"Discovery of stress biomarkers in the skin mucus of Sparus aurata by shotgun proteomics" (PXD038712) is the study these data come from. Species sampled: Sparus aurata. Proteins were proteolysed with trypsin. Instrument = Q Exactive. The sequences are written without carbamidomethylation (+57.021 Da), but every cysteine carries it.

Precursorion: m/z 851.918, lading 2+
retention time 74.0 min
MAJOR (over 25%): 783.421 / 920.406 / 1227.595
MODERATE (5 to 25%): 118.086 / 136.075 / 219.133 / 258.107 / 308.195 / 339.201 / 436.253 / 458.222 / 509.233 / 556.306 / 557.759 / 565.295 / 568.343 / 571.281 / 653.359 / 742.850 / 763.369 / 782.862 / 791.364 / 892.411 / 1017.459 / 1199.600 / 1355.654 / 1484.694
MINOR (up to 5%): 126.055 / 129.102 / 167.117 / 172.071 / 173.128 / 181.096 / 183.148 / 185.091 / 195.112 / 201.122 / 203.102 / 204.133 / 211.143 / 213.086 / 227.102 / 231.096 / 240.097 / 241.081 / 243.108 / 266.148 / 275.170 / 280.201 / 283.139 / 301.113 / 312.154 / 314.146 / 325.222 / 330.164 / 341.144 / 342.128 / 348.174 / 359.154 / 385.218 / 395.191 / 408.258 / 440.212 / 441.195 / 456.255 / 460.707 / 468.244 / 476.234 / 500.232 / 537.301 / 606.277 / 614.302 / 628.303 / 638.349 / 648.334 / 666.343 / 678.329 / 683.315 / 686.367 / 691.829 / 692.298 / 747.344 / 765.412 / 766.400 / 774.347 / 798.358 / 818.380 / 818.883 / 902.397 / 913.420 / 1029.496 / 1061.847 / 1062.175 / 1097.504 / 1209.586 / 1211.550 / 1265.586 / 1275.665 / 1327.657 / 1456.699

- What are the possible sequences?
  VERADGYEPPIQETV
Match probability: 0.99

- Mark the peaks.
  * 118.086 = y1
* 219.133 = y2
* 348.174 = y3
* 476.234 = y4
* 686.367 = y6
* 783.421 = y7
* 385.218 = b3
* 456.255 = b4
* 571.281 = b5
* 628.303 = b6
* 791.364 = b7
* 920.406 = b8
* 460.707 = b8^2
* 1017.459 = b9
* 509.233 = b9^2
* 557.759 = b10^2
* 1227.595 = b11
* 614.302 = b11^2
* 1355.654 = b12
* 678.329 = b12^2
* 1484.694 = b13
* 742.850 = b13^2
* 330.164 = y3-H2O
* 458.222 = y4-H2O
* 765.412 = y7-H2O
* 766.400 = y7-NH3
* 1456.699 = y13-H2O
* 902.397 = b8-H2O
* 500.232 = b9-H2O^2
* 1209.586 = b11-H2O
* 201.122 = a2
* 763.369 = a7
* 892.411 = a8
* 1199.600 = a11
* 1327.657 = a12
* 167.117 = PP-CO internal
* 183.148 = PI-CO internal
* 195.112 = PP internal
* 203.102 = ET-CO internal
* 211.143 = PI internal
* 213.086 = ET-H2O internal
* 227.102 = EP internal
* 231.096 = ET internal
* 240.097 = QE-H2O internal
* 258.107 = QE internal
* 308.195 = PPI internal
* 339.201 = PIQ internal
* 341.144 = QET-H2O internal
* 359.154 = QET internal
* 436.253 = PPIQ internal
* 468.244 = PIQE internal
* 565.295 = PPIQE internal
* 666.343 = PPIQET internal
* 136.075 = immonium Y

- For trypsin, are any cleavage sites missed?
  1 left uncut: after R3.

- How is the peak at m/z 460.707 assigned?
  mz=460.707; ion=b8^2; description=the first 8 residues (VERADGYE), charge 2+

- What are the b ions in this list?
  b3, b4, b5, b6, b7, b8, b9, b10, b11, b12 and b13.